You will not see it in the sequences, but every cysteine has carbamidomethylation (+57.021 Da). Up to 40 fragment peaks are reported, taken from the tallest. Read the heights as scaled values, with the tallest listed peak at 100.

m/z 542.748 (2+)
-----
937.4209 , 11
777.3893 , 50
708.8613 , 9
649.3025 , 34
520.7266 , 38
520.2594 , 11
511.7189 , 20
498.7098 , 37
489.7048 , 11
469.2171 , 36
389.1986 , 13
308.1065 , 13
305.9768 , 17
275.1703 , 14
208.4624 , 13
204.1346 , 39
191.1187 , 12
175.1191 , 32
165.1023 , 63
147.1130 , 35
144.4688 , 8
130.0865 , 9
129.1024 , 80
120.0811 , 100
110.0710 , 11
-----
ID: FCKENMAGK
Confidence: 99%
Calculated mass: 1083.4841 Da; Backbone bonds with an ion: 7 of 8; Protein's organism: Homo sapiens; Neutral mass: 1083.481 Da
Peak assignments: Imm-F = 120.0811 | y1-H2O = 129.1024 | y1-NH3 = 130.0865 | y1 = 147.1130 | y2 = 204.1346 | y3 = 275.1703 | b2 = 308.1065 | y7^2+ = 389.1986 | y8^2+ = 469.2171 | y5 = 520.2594 | y6 = 649.3025 | y7 = 777.3893 | y8 = 937.4209

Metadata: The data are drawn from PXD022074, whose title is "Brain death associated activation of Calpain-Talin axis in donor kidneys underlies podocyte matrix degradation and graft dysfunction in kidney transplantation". The sample material stems from Homo sapiens. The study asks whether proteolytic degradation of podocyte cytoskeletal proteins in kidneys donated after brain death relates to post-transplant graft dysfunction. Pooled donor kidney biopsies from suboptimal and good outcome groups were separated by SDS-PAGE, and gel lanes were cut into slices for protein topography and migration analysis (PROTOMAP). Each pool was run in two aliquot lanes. Sample details: run type: fraction series; material: kidney cortex biopsy, pooled; fraction: gel slice 09. Proteins were cut into peptides with trypsin. Data were collected on Q Exactive HF.